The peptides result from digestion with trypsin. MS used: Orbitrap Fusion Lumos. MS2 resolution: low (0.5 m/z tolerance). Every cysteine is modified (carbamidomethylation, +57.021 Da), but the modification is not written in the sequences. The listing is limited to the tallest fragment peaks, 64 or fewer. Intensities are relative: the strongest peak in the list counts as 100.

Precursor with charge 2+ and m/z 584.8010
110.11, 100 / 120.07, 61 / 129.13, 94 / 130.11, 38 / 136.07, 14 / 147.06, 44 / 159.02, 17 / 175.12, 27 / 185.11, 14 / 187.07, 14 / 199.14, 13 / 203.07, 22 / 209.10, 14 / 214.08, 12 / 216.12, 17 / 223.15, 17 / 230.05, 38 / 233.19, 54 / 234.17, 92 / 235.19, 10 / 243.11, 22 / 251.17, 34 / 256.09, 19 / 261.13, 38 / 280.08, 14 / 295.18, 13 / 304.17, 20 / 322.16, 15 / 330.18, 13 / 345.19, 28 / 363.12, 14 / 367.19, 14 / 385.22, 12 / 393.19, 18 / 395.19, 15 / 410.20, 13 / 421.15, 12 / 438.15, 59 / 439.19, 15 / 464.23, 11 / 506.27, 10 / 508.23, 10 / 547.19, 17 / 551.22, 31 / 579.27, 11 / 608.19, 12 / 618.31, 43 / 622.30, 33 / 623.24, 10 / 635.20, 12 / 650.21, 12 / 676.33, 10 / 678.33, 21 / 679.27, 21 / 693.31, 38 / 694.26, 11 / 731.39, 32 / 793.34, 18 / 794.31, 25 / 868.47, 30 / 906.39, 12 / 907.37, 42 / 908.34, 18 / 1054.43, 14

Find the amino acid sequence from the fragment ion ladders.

Precursor (2+) at m/z 584.8010: neutral mass 1167.587 Da.

Starting from water plus a proton (19.018), the y series reads from the C-terminus:
y1 147.06: +128.04 = K/Q
y2 234.17: +87.11 = S
y3 363.12: +128.95 = E
y5 547.19: +184.07 = tentatively A + L/I, or P + S, order unknown
y6 618.31: +71.12 = A
y7 731.39: +113.08 = L/I
y8 868.47: +137.08 = H
MH+ - last y ion: 300.12 = tentatively H + Y, or N + W, order unknown

We read the b series from the N-terminus, starting from a proton (1.007):
b ion 159.02: +158.01 = tentatively A + S, or G + T, order unknown
b ion 230.05: +71.03 = A
b ion 438.15: +208.10 = tentatively A + H, order unknown
b ion 551.22: +113.07 = L/I
b ion 622.30: +71.08 = A
b ion 693.31: +71.01 = A

b 230.05 plus y 868.47 differs from the neutral mass plus two protons by 71.08 = A
b 693.31 plus y 363.12 differs from the neutral mass plus two protons by 113.17 = L/I

Partial sequence: {158.01}AAHLAALES(K/Q). L is written for L/I.

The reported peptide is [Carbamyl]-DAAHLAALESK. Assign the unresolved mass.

158.01 = [Carbamyl]-D (calculated 158.033)
Its calculated mass is 1167.588 Da, and the precursor gives 1167.587.

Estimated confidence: high
Labelled peaks:
H immonium: 110.11
y1-H2O: 129.13
y1: 147.06
b1: 159.02
y2-H2O: 216.12
b2: 230.05
y2: 234.17
y3-H2O: 345.19
y3: 363.12
a4: 410.20
b4: 438.15
b4 M+1: 439.19
y5: 547.19
b5: 551.22
y6: 618.31
b6: 622.30
b6 M+1: 623.24
b7: 693.31
b7 M+1: 694.26
y7: 731.39
y8: 868.47